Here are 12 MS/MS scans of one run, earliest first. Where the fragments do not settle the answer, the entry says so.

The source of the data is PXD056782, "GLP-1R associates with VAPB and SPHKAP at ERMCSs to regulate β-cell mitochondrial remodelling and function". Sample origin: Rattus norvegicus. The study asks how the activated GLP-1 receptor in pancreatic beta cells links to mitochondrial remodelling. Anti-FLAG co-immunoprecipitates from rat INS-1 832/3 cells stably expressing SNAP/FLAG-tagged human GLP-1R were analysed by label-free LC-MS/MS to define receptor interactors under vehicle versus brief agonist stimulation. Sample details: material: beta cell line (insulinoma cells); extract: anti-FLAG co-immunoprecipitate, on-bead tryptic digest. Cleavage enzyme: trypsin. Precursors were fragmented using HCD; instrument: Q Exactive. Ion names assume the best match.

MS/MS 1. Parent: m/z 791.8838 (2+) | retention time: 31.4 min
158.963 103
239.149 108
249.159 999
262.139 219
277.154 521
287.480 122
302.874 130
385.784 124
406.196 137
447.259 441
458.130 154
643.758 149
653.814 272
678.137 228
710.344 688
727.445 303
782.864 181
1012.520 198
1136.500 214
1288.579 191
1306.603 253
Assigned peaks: 262.139 [y2 +DK] | 447.259 [y4 +GK] | 1306.603 [y11] | 653.814 [y11 2+] | 710.344 [y12 2+ +L] | 277.154 [b2 +YL] | 406.196 [b3 +E] | 1136.500 [b9] | 1288.579 [y11-H2O] | 249.159 [a2] | 782.864 [parent-H2O 2+]
Likeliest peptide: YLEEQKTEN[Deamidated]GKDK
Confidence: 75%
Close rivals: anything else - 25%

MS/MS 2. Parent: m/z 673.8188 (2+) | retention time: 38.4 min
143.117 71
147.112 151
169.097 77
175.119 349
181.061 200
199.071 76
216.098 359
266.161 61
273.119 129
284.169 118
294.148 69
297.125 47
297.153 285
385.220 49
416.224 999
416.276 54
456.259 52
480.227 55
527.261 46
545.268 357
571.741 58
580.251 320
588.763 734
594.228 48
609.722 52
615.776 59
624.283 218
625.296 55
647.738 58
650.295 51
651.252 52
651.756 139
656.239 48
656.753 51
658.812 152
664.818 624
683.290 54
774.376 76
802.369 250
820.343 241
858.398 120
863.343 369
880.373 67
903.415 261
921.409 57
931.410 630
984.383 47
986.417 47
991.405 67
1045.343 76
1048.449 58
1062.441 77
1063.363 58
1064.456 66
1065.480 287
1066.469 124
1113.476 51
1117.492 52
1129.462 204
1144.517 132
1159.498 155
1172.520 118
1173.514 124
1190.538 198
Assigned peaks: 175.119 [y1 +R] | 416.224 [y4 +GPS] | 545.268 [y5 +E] | 880.373 [y8 +PSE[Cation:Na]] | 588.763 [y11 2+ +PAQ] | 624.283 [y12 2+ +A] | 802.369 [b8] | 931.410 [b9 +E] | 1172.520 [b12 +GPS] | 527.261 [y5-H2O] | 863.343 [y8-NH3] | 991.405 [y9-NH3] | 1062.441 [y10-NH3] | 1159.498 [y11-NH3] | 580.251 [y11-NH3 2+] | 615.776 [y12-NH3 2+] | 143.117 [a2] | 774.376 [a8] | 903.415 [a9] | 1144.517 [a12] | 664.818 [parent-H2O 2+] | 169.097 [internal AP] | 297.153 [internal PAQ] | 1173.514 [b12 iso1]
Likeliest peptide: VAPAQPSEEGPSR with a sodium ion in place of a proton (+21.982 Da); the site is not settled
Confidence: 90%

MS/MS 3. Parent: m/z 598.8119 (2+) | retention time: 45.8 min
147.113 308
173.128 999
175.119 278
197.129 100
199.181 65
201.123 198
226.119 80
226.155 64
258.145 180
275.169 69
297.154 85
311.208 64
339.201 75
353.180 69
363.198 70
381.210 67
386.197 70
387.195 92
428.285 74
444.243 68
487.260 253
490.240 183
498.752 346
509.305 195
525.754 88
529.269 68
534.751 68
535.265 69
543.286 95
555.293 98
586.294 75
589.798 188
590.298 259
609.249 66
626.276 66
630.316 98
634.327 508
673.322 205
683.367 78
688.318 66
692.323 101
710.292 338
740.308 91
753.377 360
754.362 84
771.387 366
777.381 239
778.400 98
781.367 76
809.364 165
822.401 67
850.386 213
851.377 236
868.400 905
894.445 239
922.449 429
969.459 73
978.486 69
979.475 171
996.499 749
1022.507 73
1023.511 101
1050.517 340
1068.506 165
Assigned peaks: 147.113 [y1 +K] | 275.169 [y2 +Q] | 753.377 [y6] | 868.400 [y7 +D] | 996.499 [y8 +K] | 498.752 [y8 2+] | 555.293 [y9 2+ +L] | 201.123 [b2 +SL] | 444.243 [b4 +KD] | 710.292 [b6 +E[Cation:Na]D] | 809.364 [b7 +V] | 922.449 [b8 +L] | 1050.517 [b9 +Q] | 525.754 [b9 2+] | 258.145 [y2-NH3] | 850.386 [y7-H2O] | 851.377 [y7-NH3] | 978.486 [y8-H2O] | 979.475 [y8-NH3] | 490.240 [y8-NH3 2+] | 311.208 [b3-H2O] | 173.128 [a2] | 781.367 [a7] | 1022.507 [a9] | 589.798 [parent-H2O 2+] | 590.298 [parent-NH3 2+]
Likeliest peptide: SLKDEDVLQK and a sodium ion in place of a proton (+21.982 Da), position not fixed by the fragments
Confidence: 90%

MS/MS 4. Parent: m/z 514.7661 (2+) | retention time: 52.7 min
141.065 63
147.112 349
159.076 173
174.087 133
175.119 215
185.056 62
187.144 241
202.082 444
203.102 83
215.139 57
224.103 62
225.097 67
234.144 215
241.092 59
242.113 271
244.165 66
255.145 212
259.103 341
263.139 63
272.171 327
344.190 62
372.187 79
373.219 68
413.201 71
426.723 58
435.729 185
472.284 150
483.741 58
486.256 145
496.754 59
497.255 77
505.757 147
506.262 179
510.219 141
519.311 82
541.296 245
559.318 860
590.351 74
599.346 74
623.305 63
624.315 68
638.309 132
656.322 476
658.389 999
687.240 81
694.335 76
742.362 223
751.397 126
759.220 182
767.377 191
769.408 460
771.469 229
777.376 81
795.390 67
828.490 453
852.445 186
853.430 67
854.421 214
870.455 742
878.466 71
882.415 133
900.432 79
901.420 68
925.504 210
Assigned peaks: 147.112 [y1 +K] | 234.144 [y2 +S] | 519.311 [y5 +LAT] | 656.322 [y6 +D[Cation:Na]] | 769.408 [y7 +L] | 870.455 [y8 +T] | 435.729 [y8 2+] | 486.256 [y9 2+ +T] | 159.076 [b2 +GT] | 510.219 [b5 +TLD[Cation:Na]] | 623.305 [b6 +L] | 694.335 [b7 +A] | 795.390 [b8 +T] | 882.415 [b9 +S] | 638.309 [y6-H2O] | 751.397 [y7-H2O] | 852.445 [y8-H2O] | 853.430 [y8-NH3] | 426.723 [y8-H2O 2+] | 141.065 [b2-H2O] | 242.113 [b3-H2O] | 777.376 [b8-H2O] | 854.421 [a9] | 505.757 [parent-H2O 2+] | 506.262 [parent-NH3 2+]
Likeliest peptide: GTTLDLATSK with a sodium ion in place of a proton (+21.982 Da) (unlocalised)
Confidence: 90%

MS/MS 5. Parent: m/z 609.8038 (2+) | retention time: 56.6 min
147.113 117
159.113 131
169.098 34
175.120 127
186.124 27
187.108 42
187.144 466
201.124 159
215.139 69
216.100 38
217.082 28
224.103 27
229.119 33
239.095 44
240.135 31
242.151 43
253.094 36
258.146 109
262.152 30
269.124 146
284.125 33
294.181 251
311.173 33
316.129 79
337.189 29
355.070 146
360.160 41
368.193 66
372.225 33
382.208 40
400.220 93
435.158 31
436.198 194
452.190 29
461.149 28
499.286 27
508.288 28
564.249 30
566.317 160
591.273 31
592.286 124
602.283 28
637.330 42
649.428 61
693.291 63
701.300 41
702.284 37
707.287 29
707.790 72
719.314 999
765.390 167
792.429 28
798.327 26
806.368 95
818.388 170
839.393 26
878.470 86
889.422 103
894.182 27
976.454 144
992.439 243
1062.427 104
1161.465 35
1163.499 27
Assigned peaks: 175.120 [y1 +R] | 262.152 [y2 +S] | 436.198 [y4 +AC] | 719.314 [y7 +PAD] | 360.160 [y7 2+] | 818.388 [y8 +V] | 889.422 [y9 +A] | 976.454 [y10 +S] | 242.151 [b3 +AGL] | 400.220 [b5 +SA] | 499.286 [b6 +V] | 701.300 [y7-H2O] | 702.284 [y7-NH3] | 311.173 [b4-H2O] | 382.208 [b5-H2O] | 372.225 [a5] | 240.135 [internal GLS-H2O] | 258.146 [internal GLS] | 284.125 [internal PAD]
Likeliest peptide: AGLSAVPADACSR selected as M+1
Confidence: 99%
Share of listed intensity explained: 39%

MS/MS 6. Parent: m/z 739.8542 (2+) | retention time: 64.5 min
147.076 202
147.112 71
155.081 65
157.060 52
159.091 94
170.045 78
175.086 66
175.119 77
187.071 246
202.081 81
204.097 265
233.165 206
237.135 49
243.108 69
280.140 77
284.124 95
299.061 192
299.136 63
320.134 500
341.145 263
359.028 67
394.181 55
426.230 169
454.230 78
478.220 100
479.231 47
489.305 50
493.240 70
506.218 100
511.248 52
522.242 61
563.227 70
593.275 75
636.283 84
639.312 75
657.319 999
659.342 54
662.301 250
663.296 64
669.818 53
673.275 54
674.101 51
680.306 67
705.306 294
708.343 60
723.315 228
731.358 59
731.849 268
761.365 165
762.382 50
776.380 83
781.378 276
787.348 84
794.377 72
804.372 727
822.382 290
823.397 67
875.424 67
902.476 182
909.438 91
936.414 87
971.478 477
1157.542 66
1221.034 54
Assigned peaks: 147.076 [y1 +Q] | 204.097 [y2 +G] | 657.319 [y7] | 280.140 [b2 +[Carbamyl]-VH] | 394.181 [b3 +N] | 522.242 [b4 +Q] | 636.283 [b5 +N] | 723.315 [b6 +S] | 822.382 [b7 +V] | 187.071 [y2-NH3] | 639.312 [y7-H2O] | 705.306 [b6-H2O] | 804.372 [b7-H2O] | 284.124 [internal PGE] | 341.145 [internal PGEG] | 454.230 [internal PGEGL] | 511.248 [internal PGEGLG]
Likeliest peptide: [Carbamyl]-VHNQNSVPGEGLGQ
Confidence: 90%
Share of listed intensity explained: 44%

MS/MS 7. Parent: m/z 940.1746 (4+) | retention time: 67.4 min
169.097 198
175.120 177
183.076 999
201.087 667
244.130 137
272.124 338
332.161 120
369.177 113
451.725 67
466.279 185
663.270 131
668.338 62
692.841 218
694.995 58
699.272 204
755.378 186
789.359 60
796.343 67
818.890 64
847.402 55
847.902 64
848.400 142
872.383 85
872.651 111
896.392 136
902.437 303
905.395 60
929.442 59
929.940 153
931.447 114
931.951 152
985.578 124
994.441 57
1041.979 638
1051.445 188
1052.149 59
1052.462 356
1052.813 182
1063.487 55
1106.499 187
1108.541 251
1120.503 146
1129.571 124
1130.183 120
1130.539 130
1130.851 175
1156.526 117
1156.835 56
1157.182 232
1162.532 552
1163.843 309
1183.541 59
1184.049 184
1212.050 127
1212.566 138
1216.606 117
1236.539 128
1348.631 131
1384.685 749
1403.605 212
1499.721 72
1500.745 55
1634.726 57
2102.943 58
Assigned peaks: nothing assigned
Likeliest peptide: unknown

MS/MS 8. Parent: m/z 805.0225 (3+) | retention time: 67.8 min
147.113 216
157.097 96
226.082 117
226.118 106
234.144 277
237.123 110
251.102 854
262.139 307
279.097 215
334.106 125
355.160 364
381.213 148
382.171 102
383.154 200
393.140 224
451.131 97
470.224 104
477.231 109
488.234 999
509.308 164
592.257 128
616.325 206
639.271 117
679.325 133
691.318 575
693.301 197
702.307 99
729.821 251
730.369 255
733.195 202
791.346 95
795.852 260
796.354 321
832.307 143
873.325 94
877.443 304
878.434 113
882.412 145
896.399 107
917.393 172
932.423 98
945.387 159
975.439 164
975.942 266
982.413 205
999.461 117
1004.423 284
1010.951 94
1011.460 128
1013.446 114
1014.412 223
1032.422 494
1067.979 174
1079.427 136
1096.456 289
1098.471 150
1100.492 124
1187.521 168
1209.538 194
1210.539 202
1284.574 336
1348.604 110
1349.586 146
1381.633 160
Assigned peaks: nothing assigned
Likeliest peptide: no peptide assigned

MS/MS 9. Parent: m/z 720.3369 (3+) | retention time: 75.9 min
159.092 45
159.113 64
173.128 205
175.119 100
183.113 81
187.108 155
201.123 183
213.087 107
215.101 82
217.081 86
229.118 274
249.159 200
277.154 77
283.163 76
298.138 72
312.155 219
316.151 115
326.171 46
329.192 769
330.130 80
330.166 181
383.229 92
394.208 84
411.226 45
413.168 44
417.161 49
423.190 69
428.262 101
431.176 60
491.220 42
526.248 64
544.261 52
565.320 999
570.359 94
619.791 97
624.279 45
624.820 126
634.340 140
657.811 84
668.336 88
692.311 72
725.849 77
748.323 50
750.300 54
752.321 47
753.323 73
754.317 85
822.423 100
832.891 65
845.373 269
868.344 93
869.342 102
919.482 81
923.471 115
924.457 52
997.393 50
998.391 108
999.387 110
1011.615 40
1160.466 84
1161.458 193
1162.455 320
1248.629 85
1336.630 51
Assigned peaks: nothing assigned
Likeliest peptide: not identified

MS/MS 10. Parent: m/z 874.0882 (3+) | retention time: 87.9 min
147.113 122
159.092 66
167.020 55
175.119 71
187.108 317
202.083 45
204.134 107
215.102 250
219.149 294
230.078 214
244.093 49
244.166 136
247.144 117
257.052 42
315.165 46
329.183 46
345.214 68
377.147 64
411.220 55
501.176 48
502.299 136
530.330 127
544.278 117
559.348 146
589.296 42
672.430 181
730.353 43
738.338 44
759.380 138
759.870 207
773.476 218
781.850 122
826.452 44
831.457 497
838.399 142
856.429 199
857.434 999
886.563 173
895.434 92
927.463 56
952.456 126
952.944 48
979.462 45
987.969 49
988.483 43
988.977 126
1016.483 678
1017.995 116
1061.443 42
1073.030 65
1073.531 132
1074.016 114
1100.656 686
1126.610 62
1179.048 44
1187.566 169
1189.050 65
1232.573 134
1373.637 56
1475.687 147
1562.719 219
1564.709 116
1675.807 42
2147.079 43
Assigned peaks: 147.113 [y1 +K] | 204.134 [y2 +G] | 502.299 [y5 +GLQ] | 1232.573 [y11] | 738.338 [y14 2+ +GGE] | 1562.719 [y15 +S] | 781.850 [y15 2+] | 1675.807 [y16 +L] | 838.399 [y16 2+] | 952.456 [y18 2+ +DL] | 987.969 [y19 2+ +A] | 1016.483 [y20 2+ +G] | 1073.030 [y21 2+ +I] | 1187.566 [y23 2+ +N[Deamidated]N] | 247.144 [b2 +VF] | 589.296 [b5 +N[Deamidated]NI] | 1475.687 [b15] | 187.108 [y2-NH3] | 315.165 [y3-NH3] | 979.462 [y19-NH3 2+] | 1179.048 [y23-NH3 2+] | 927.463 [b9-H2O] | 219.149 [a2] | 202.083 [internal SGG] | 244.093 [internal GAD] | 377.147 [internal FN[Deamidated]N] | 1073.531 [y21 2+ iso1]
Likeliest peptide: VFN[Deamidated]NIGADLLSGGESENREDGLQGK
Confidence: 60%
Close rivals: VFNN[Deamidated]IGADLLSGGESENREDGLQGK - 40%
Positional isomers that this scan does not fully resolve.

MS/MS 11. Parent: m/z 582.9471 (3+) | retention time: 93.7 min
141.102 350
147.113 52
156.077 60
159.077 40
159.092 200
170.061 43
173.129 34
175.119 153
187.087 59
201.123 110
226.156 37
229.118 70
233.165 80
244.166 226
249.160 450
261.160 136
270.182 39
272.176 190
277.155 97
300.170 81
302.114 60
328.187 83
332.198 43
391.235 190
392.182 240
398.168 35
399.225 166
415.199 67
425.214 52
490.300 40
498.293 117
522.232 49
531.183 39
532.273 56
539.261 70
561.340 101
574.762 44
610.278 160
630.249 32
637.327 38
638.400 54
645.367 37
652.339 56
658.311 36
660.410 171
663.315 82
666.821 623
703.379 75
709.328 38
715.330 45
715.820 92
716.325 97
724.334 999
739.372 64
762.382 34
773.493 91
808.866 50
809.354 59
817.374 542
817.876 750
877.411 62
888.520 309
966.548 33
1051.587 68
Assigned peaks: nothing assigned
Likeliest peptide: not identified

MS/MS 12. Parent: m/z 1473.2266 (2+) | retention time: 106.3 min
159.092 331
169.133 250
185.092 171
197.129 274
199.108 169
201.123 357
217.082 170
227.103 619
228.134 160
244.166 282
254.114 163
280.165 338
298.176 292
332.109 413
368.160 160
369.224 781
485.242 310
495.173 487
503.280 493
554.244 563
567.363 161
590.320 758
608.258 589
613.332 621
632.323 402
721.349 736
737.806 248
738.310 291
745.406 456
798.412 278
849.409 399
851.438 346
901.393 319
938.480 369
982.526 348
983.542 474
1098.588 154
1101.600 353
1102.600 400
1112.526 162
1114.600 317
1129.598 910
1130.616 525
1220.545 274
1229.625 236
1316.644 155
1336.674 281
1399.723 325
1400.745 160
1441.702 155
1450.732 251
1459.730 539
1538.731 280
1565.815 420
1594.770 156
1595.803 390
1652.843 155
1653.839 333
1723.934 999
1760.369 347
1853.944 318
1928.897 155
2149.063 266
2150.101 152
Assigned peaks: 503.280 [y4] | 632.323 [y5 +E] | 745.406 [y6 +L] | 1114.600 [y9 +QQL] | 1229.625 [y10 +D] | 1399.723 [y12 +GL] | 1853.944 [y16] | 332.109 [b3 +DSE] | 495.173 [b4 +Y] | 608.258 [b5 +L] | 721.349 [b6 +L] | 849.409 [b7 +Q] | 1220.545 [b10 +QNE]
Likeliest peptide: DSEYLLQQNEPN[Deamidated]LGLDQQLLEDLQK selected as M+1
Confidence: 45%
Close rivals: DSEYLLQQNEPNLGLDQQLLEDLQK selected as M+2 - 20%; DSEYLLQQN[Deamidated]EPNLGLDQQLLEDLQK selected as M+1 - 15%; DSEYLLQQ[Deamidated]NEPNLGLDQQLLEDLQK selected as M+1 - 5%
Either deamidation, or the instrument picked a heavier isotope.